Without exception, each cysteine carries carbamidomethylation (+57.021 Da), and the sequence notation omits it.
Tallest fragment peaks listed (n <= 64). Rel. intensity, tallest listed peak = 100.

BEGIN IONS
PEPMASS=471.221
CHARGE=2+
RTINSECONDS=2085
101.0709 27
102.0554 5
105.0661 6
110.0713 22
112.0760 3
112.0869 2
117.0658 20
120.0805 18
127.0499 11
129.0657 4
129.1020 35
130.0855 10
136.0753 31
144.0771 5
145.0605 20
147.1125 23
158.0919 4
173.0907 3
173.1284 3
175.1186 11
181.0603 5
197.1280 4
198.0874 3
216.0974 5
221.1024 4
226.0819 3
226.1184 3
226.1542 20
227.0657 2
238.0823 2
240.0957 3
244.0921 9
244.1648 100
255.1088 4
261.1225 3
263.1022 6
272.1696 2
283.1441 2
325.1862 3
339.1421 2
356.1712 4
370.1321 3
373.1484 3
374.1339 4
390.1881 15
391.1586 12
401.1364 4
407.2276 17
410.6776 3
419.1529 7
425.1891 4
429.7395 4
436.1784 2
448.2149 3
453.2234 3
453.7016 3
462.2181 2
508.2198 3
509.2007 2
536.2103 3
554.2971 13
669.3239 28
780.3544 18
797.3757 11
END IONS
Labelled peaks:
147.1125,y(1) +K
244.1648,y(2) +P
407.2276,y(3) +Y
554.2971,y(4) +F
669.3239,y(5) +D
797.3757,y(6) +Q
145.0605,b(2) +GS
129.1020,y(1)-H2O
130.0855,y(1)-NH3
226.1542,y(2)-H2O
780.3544,y(6)-NH3
127.0499,b(2)-H2O
255.1088,b(3)-H2O
370.1321,b(4)-H2O
117.0658,a(2)
462.2181,precursor-H2O 2+
198.0874,internal-SQ-H2O
216.0974,internal-SQ
244.0921,internal-QD
261.1225,internal-YP
263.1022,internal-DF
391.1586,internal-QDF
101.0709,Q immonium
120.0805,F immonium
136.0753,Y immonium
Likeliest peptide: GSQDFYPK
Certainty: almost certain, 99%
Chemical formula: C43H60N10O14
Intensity explained: 73%
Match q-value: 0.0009
Neutral mass: 940.427 Da

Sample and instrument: The study's record names Mus musculus and Rattus norvegicus. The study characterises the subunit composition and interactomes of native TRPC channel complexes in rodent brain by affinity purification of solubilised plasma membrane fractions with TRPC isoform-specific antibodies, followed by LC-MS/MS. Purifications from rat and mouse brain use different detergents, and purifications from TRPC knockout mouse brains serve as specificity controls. Conditions of this sample: material: brain plasma membrane-enriched fraction; genotype: TRPC1 knockout; treatment: affinity purification with anti-TRPC1 antibodies (1A+1B); extract: solubilised in ComplexioLyte CL-91. The peptides come from proteins digested with trypsin.